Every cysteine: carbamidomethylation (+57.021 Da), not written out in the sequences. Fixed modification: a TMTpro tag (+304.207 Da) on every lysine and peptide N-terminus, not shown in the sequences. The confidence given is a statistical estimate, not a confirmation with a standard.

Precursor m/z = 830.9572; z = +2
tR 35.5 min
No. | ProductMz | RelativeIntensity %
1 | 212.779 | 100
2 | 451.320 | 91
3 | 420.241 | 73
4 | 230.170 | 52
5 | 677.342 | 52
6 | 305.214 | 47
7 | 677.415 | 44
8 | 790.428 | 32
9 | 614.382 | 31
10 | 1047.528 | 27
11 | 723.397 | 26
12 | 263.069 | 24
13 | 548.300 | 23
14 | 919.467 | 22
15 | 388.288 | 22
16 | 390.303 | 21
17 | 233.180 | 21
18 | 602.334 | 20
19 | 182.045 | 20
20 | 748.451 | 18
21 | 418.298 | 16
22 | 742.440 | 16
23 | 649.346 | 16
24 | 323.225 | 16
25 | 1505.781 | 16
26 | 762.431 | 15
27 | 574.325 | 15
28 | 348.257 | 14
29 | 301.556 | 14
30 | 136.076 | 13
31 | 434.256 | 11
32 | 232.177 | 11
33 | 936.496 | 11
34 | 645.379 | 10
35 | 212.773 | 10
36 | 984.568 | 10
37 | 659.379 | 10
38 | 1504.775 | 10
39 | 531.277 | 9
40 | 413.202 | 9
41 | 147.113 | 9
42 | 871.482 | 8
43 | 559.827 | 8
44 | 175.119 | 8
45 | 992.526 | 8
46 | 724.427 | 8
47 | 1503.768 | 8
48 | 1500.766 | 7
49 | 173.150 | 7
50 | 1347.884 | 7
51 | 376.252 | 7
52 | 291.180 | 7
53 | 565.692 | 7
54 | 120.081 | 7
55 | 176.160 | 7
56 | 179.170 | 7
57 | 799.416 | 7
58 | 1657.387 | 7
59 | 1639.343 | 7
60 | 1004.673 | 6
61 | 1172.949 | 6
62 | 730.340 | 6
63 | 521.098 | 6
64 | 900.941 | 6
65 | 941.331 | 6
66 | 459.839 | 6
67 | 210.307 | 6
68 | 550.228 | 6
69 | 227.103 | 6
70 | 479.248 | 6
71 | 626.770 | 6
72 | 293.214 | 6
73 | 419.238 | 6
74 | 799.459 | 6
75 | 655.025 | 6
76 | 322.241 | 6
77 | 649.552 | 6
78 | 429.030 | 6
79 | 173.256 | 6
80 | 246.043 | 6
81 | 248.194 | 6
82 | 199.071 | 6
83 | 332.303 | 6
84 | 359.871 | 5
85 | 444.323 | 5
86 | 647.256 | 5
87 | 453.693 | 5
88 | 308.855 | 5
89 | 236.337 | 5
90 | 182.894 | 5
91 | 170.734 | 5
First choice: DQELEQYK
P(correct): 0.99
PTMs: only the fixed ones | Elemental formula: C61[13C]14H119N13[15N]4O24 | Calculated monoisotopic mass: 1659.8965 Da | Intensity explained: 37% | Bonds covered: 7 of 7 | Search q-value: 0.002 | From protein: Cytoplasmic dynein 2 light intermediate chain 1 (Dync2li1, Q6AY43) | Residues: 330-337 | Precursor neutral mass: 1659.900 Da
Ions assigned: 451.320 y1, 614.382 y2, 742.440 y3, 871.482 y4, 984.568 y5, 420.241 b1, 548.300 b2, 677.342 b3, 790.428 b4, 919.467 b5, 1047.528 b6, 724.427 y3-H2O, 531.277 b2-NH3, 649.346 a3, 762.431 a4, 136.076 imm Y, 305.214 tag ion

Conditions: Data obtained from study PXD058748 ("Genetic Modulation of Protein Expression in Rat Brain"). Species sampled: Rattus norvegicus. Sample conditions: material: whole brain. Digestion enzyme: trypsin. Note that the data were acquired on Orbitrap Fusion with HCD fragmentation.